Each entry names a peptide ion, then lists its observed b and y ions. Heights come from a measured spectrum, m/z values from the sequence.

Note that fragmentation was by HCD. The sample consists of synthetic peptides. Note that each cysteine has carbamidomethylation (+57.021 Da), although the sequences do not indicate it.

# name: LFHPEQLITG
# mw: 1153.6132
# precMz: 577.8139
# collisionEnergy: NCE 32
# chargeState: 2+
mass|norm. int.|label
177.087|100.0|y2
261.160|1.0|b2
290.171|3.0|y3
376.690|14.0|b6++
398.219|40.0|b3
433.232|7.0|b7++
540.298|6.0|b9++
624.314|6.0|b5
752.373|53.0|b6
865.457|90.0|b7
978.541|31.0|b8
$$$$

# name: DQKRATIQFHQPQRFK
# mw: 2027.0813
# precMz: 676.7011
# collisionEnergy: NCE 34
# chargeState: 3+
mass|norm. int.|label
147.113|17.0|y1
244.093|5.0|b2
338.200|3.0|y5++
450.282|3.0|y3
470.759|7.0|y7++
471.262|10.0|b8++
528.289|4.0|b4
544.293|3.0|y8++
544.796|6.0|b9++
599.326|34.0|b5
613.325|25.0|b10++
675.394|100.0|y5
677.355|46.0|b11++
700.374|3.0|b6
803.452|30.0|y6
813.458|8.0|b7
940.511|16.0|y7
941.516|19.0|b8
1087.580|5.0|y8
1088.585|21.0|b9
$$$$

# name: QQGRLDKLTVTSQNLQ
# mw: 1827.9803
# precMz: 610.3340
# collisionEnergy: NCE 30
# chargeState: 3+
mass|norm. int.|label
147.076|100.0|y1
257.124|4.0|b2
260.160|21.0|y2
470.272|4.0|b8++
502.262|2.0|y4
570.330|2.0|b10++
583.331|4.0|b5
620.854|5.0|b11++
664.370|6.0|b12++
698.358|10.0|b6
728.399|17.0|b13++
785.421|54.0|b14++
786.939|5.0|y14++
826.453|3.0|b7
841.963|14.0|b15++
939.537|3.0|b8
1139.653|3.0|b10
$$$$

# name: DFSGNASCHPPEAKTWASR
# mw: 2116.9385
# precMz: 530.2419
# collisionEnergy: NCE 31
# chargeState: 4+
mass|norm. int.|label
175.119|21.0|y1
260.137|6.0|y4++
263.103|44.0|b2
310.661|5.0|y5++
333.188|14.0|y3
350.135|5.0|b3
374.709|7.0|y6++
381.537|11.0|y10+++
410.227|30.0|y7++
427.223|4.0|y11+++
509.577|10.0|y13+++
519.267|25.0|y4
523.275|21.0|y9++
533.256|29.0|y14+++
571.271|24.0|y15+++
571.801|100.0|y10++
590.278|51.0|y16+++
619.288|99.0|y17+++
620.315|44.0|y5
640.331|25.0|y11++
720.346|20.0|y12++
763.862|61.0|y13++
799.381|50.0|y14++
819.447|6.0|y7
856.402|17.0|y15++
884.913|8.0|y16++
1045.542|7.0|y9
1142.595|22.0|y10
$$$$

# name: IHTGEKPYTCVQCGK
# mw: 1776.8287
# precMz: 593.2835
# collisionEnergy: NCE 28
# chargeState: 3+
mass|norm. int.|label
147.113|2.0|y1
204.134|4.0|y2
251.150|68.0|b2
352.198|9.0|b3
364.165|8.0|y3
463.740|2.0|b8++
492.223|5.0|y4
514.264|2.0|b9++
538.262|2.0|b5
556.747|9.0|y9++
591.292|5.0|y5
594.279|23.0|b10++
620.794|7.0|y10++
643.814|1.0|b11++
666.357|2.0|b6
685.316|2.0|y11++
707.843|1.0|b12++
713.826|17.0|y12++
751.323|9.0|y6
764.350|100.0|y13++
832.880|4.0|y14++
852.370|9.0|y7
1015.434|3.0|y8
1112.486|19.0|y9
$$$$

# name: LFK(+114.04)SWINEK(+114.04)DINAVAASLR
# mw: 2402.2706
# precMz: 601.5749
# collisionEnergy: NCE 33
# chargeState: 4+
mass|norm. int.|label
175.119|7.0|y1
259.158|1.0|y5++
261.160|5.0|b2
288.203|2.0|y2
308.692|1.0|y6++
375.235|12.0|y3
388.708|1.0|b5++
445.250|1.0|b6++
446.272|26.0|y4
503.298|11.0|b3
517.309|100.0|y5
590.330|3.0|b4
616.378|18.0|y6
636.357|2.0|y11++
687.415|8.0|y7
745.375|2.0|b10++
757.900|2.0|y13++
776.409|9.0|b5
801.458|6.0|y8
801.917|1.0|b11++
858.939|2.0|b12++
889.493|7.0|b6
894.457|3.0|b13++
914.542|1.0|y9
1029.569|2.0|y10
1132.579|1.0|b8
$$$$

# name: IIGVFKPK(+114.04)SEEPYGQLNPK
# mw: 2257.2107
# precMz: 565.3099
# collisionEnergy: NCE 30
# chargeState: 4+
mass|norm. int.|label
147.113|5.0|y1
227.175|35.0|b2
244.166|30.0|y2
284.197|15.0|b3
328.690|2.0|y6++
358.208|14.0|y3
383.265|3.0|b4
410.222|2.0|y7++
458.748|55.0|y8++
471.293|22.0|y4
523.269|1.0|y9++
599.351|13.0|y5
634.344|1.0|b16+++
656.373|100.0|y6
659.014|1.0|y16+++
671.872|4.0|b11++
672.358|6.0|b17+++
678.021|6.0|y17+++
720.398|1.0|b12++
752.376|1.0|y12++
800.902|20.0|y13++
819.436|27.0|y7
830.441|2.0|b14++
864.949|6.0|y14++
916.489|39.0|y8
938.484|10.0|y15++
988.018|1.0|y16++
1016.529|5.0|y17++
1045.531|3.0|y9
1261.606|1.0|y11
$$$$

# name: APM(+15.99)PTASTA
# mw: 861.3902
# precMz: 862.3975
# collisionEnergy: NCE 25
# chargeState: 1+
mass|norm. int.|label
169.097|2.0|b2
316.133|9.0|b3
413.185|3.0|b4
514.233|19.0|b5
547.272|100.0|y6
585.270|43.0|b6
672.302|24.0|b7
694.308|24.0|y7
773.350|20.0|b8
791.360|15.0|y8
$$$$

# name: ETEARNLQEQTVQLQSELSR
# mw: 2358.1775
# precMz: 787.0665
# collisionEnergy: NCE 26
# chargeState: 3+
mass|norm. int.|label
175.119|6.0|y1
231.098|4.0|b2
262.151|15.0|y2
375.235|13.0|y3
416.730|3.0|y7++
480.759|8.0|y8++
504.278|12.0|y4
530.293|6.0|y9++
536.257|7.0|b9++
580.817|1.0|y10++
587.278|6.0|b5
591.310|47.0|y5
600.286|13.0|b10++
644.846|3.0|y11++
650.810|34.0|b11++
700.344|10.0|b12++
709.368|3.0|y12++
719.368|62.0|y6
764.374|10.0|b13++
814.405|13.0|b7
820.916|14.0|b14++
832.452|62.0|y7
884.945|3.0|b15++
942.464|29.0|b8
960.511|100.0|y8
1000.530|3.0|y17++
1059.579|27.0|y9
1065.051|5.0|y18++
1071.506|17.0|b9
1160.627|19.0|y10
1199.565|10.0|b10
1288.686|4.0|y11
1300.613|8.0|b11
1399.681|9.0|b12
1417.728|3.0|y12
1527.740|1.0|b13
$$$$

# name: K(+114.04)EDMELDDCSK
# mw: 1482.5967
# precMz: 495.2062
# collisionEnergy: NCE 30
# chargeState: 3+
mass|norm. int.|label
147.113|8.0|y1
234.145|11.0|y2
312.618|2.0|y5++
369.160|6.0|y6++
372.188|7.0|b2
374.153|1.0|b5++
394.175|18.0|y3
487.215|22.0|b3
488.208|4.0|b7++
509.202|31.0|y4
618.255|31.0|b4
624.229|100.0|y5
737.313|40.0|y6
747.298|52.0|b5
860.382|2.0|b6
866.356|9.0|y7
$$$$

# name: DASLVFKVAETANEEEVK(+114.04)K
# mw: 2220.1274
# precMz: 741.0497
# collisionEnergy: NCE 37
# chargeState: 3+
mass|norm. int.|label
147.113|33.0|y1
187.071|68.0|b2
274.103|63.0|b3
387.187|37.0|b4
389.251|100.0|y2
486.256|31.0|b5
488.319|46.0|y3
617.362|39.0|y4
633.324|8.0|b6
746.404|51.0|y5
860.488|23.0|b8
868.447|11.0|y14++
875.447|32.0|y6
931.525|12.0|b9
989.490|40.0|y7
1060.567|23.0|b10
1161.575|15.0|y9
1290.617|9.0|y10
1361.654|17.0|y11
$$$$

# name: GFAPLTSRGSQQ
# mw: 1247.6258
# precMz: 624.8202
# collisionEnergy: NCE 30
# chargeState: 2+
mass|norm. int.|label
147.076|14.0|y1
205.097|39.0|b2
275.135|2.0|y2
276.134|13.0|b3
373.187|3.0|b4
486.271|1.0|b5
487.257|100.0|y9++
487.756|36.0|b10++
522.775|15.0|y10++
575.290|3.0|y5
662.322|12.0|y6
763.369|35.0|y7
830.452|1.0|b8
876.453|13.0|y8
973.506|46.0|y9
974.505|17.0|b10
1044.543|5.0|y10
1102.564|3.0|b11
$$$$